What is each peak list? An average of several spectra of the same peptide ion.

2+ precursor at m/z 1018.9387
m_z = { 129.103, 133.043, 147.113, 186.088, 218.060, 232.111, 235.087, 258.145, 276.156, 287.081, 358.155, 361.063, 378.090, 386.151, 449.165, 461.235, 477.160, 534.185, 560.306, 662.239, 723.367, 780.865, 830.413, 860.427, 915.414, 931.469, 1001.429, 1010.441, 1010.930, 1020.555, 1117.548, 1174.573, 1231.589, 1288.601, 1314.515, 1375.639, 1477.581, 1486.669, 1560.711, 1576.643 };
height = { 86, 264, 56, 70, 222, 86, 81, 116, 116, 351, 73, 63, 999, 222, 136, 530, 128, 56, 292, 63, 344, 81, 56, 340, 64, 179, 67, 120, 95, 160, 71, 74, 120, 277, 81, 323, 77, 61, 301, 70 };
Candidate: C[Carbamidomethyl]GC[Carbamidomethyl]VGQSGGGWAHYVGQEK - 0.99
PTMs: carbamidomethylation on C1 and carbamidomethylation on C3
Formula: C85H125N27O28S2
Calculated monoisotopic mass: 2035.8629 Da
Share of listed intensity explained: 84%
Stretches of unproven order: C1-G2, G16-Q17
Fragment matches: 129.103 [y1-H2O+], 133.043 [a1+], 147.113 [y1+], 186.088 [internal GQ], 218.060 [b2+], 258.145 [y2-H2O+], 276.156 [y2+], 358.155 [internal GGGW], 378.090 [b3+], 449.165 [a4+], 461.235 [y4+], 477.160 [b4+], 534.185 [b5+], 560.306 [y5+], 662.239 [b6+], 723.367 [y6+], 780.865 [y15++], 830.413 [y16++], 860.427 [y7+], 931.469 [y8+], 1010.441 [prec-NH3++], 1010.930 [prec-NH3++ isotope], 1117.548 [y9+], 1174.573 [y10+], 1231.589 [y11+], 1288.601 [y12+], 1314.515 [b13+], 1375.639 [y13+], 1477.581 [b14+], 1486.669 [y14-NH3+], 1560.711 [y15+], 1576.643 [b15+]

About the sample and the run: The sample was sourced from Escherichia coli. These are HCD spectra.